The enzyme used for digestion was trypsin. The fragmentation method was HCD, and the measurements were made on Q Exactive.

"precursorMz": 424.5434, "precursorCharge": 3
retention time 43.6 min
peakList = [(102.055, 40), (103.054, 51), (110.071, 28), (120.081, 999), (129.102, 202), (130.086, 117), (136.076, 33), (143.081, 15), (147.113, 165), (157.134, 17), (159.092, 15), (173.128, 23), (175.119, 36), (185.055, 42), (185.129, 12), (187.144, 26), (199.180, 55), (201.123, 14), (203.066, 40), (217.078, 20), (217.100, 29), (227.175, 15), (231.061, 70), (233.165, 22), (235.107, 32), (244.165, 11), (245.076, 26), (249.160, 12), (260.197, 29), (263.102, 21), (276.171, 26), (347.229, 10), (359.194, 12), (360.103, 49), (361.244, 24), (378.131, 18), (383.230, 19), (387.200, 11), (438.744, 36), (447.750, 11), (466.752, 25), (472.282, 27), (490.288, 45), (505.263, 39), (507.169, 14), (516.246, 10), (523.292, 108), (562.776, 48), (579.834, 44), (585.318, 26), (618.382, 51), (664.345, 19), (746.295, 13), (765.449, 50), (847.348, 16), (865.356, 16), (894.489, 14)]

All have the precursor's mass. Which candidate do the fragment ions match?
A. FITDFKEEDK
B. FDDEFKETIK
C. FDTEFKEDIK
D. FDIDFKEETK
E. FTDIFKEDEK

Which one? B, FDDEFKETIK.

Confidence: 0.99
Peak labels: 102.055 is imm. E | 120.081 is imm. F | 129.102 is y1-18 | 130.086 is y1-17 | 147.113 is y1 | 203.066 is internal DD-28 | 231.061 is internal DD | 235.107 is a2 | 245.076 is internal DE | 260.197 is y2 | 263.102 is b2 | 276.171 is internal FK | 359.194 is internal KET | 360.103 is internal DDE | 361.244 is y3 | 378.131 is b3 | 383.230 is y6^2 | 438.744 is y7-18^2 | 447.750 is y7^2 | 490.288 is y4 | 505.263 is y8^2 | 507.169 is b4 | 562.776 is y9^2 | 618.382 is y5 | 765.449 is y6 | 894.489 is y7